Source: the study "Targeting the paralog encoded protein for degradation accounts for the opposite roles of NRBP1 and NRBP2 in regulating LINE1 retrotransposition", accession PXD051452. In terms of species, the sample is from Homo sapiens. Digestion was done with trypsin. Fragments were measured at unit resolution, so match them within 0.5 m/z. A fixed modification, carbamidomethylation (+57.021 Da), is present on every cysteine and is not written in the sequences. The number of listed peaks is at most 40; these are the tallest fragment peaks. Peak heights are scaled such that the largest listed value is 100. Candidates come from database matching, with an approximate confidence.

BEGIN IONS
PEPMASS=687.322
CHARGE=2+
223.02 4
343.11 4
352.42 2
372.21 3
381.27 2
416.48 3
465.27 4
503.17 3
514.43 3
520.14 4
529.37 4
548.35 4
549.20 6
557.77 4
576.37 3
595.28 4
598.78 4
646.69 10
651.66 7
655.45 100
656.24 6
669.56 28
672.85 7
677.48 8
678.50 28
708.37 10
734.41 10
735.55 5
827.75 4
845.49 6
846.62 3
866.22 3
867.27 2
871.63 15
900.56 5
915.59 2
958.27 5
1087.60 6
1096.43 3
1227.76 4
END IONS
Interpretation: (+26)-LM(ox)ELHGEGSSSGK
Estimated confidence: highly likely
Cleavages seen: 5 of 12; Source protein: Small ribosomal subunit protein eS1 (RPS3A, P61247); Precursor neutral mass: 1372.629 Da; Order not shown by the fragments: L1-M2, E3-L4, G6-G8, S9-G12
Peak identities:
m/z 465.27: y5+
m/z 708.37: y8+
m/z 845.49: y9+
m/z 1087.60: y11+
m/z 529.37: b4+
m/z 1227.76: b12+
m/z 678.50: prec-H2O++
m/z 846.62: y9+ 13C